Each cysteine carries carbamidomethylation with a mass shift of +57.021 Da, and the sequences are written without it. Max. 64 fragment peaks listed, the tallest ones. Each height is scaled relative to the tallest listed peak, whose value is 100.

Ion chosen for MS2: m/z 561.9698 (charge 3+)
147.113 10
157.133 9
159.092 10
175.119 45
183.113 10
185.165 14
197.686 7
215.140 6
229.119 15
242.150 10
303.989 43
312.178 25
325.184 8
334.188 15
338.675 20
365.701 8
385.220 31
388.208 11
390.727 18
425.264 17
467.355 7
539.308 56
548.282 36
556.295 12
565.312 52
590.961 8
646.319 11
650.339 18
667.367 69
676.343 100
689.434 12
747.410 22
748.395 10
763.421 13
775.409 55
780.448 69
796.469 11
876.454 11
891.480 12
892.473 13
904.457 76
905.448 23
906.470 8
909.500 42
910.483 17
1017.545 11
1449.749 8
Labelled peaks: 175.119 = y1 +R, 312.178 = y2 +H, 425.264 = y3 +L, 539.308 = y4 +N, 667.367 = y5 +Q, 334.188 = y5^2+, 780.448 = y6 +L, 390.727 = y6^2+, 909.500 = y7 +E, 650.339 = y10^2+ +YQV, 385.220 = b3 +RLD, 548.282 = b4 +Y, 676.343 = b5 +Q, 338.675 = b5^2+, 775.409 = b6 +V, 388.208 = b6^2+, 904.457 = b7 +E, 1017.545 = b8 +L, 763.421 = y6-NH3, 891.480 = y7-H2O, 892.473 = y7-NH3, 876.454 = a7, 556.295 = precursor-NH3^3+, 229.119 = int. LD, 242.150 = int. LQ
Top hit: RLDYQVELQNLHR
Confidence: 99%
Molecular formula: C73H118N24O22
Mass error: +1.4 ppm
Bonds covered: 10 of 12
Source protein: ATP synthase subunit b (atp5pb, Q5XJJ3)
Residues: 192-204
Taxon: Danio rerio

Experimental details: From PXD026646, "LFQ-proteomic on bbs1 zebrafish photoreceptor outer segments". The sample derives from Danio rerio. Sample details: material: photoreceptor outer segments (retina); genotype: bbs1 knockout; time: adult, 5 months; extract: sucrose gradient enriched outer segments. Protease: trypsin. Fragment spectra were generated by HCD and measured on Q Exactive HF.